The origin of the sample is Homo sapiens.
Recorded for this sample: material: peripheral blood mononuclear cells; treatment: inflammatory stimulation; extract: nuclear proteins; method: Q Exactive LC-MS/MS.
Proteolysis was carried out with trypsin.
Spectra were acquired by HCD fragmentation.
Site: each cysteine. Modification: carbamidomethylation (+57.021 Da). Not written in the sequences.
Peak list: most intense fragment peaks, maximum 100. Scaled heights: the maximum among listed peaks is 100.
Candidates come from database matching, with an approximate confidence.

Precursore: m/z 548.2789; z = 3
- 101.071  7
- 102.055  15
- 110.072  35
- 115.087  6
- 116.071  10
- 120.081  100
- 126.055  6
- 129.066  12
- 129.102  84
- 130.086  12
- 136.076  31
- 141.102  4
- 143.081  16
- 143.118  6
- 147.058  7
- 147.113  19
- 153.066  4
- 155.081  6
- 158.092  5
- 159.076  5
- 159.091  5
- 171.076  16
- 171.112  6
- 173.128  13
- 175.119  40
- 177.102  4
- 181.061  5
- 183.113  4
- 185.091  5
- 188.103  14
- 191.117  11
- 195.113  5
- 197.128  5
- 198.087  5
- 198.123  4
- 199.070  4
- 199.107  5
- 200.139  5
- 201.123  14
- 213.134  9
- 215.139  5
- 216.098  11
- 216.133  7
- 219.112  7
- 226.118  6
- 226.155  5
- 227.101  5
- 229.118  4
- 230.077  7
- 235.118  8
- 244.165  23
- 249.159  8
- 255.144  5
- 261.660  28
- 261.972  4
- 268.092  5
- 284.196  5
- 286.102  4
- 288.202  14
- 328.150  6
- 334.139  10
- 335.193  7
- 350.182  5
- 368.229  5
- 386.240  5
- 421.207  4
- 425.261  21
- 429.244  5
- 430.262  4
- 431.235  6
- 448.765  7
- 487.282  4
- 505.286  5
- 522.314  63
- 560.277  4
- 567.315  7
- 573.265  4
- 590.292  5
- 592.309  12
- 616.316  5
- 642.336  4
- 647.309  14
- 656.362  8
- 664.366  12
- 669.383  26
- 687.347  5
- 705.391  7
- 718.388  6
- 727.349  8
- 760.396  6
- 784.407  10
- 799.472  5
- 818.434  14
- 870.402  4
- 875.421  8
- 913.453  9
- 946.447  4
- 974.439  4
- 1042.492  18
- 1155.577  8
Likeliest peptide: NTGSKIEEDFPHIR, probability 0.99
PTMs: none
Monoisotopic mass: 1641.8111 Da
Error: +2.3 ppm
Protein match: Sister chromatid cohesion protein PDS5 homolog B (PDS5B, Q9NTI5)
Protein's organism: Homo sapiens
Neutral mass: 1641.815 Da
Order taken from the database: N1-T2, G3-S4
Ion assignments: 102.055 -> E immonium, 110.072 -> H immonium, 120.081 -> F immonium, 158.092 -> y1-NH3, 159.076 -> int(TG), 175.119 -> y1, 188.103 -> a2, 198.087 -> b2-H2O, 198.123 -> int(SK-H2O), 199.070 -> b2-NH3, 213.134 -> y3(2+), 216.098 -> b2, 216.133 -> int(SK), 235.118 -> int(PH), 261.660 -> y4(2+), 288.202 -> y2, 335.193 -> y5(2+), 386.240 -> int(GSKI), 421.207 -> b8-H2O(2+), 425.261 -> y3, 505.286 -> y4-NH3, 522.314 -> y4, 642.336 -> y10(2+), 669.383 -> y5, 784.407 -> y6, 913.453 -> y7, 946.447 -> a9, 974.439 -> b9, 1042.492 -> y8, 1155.577 -> y9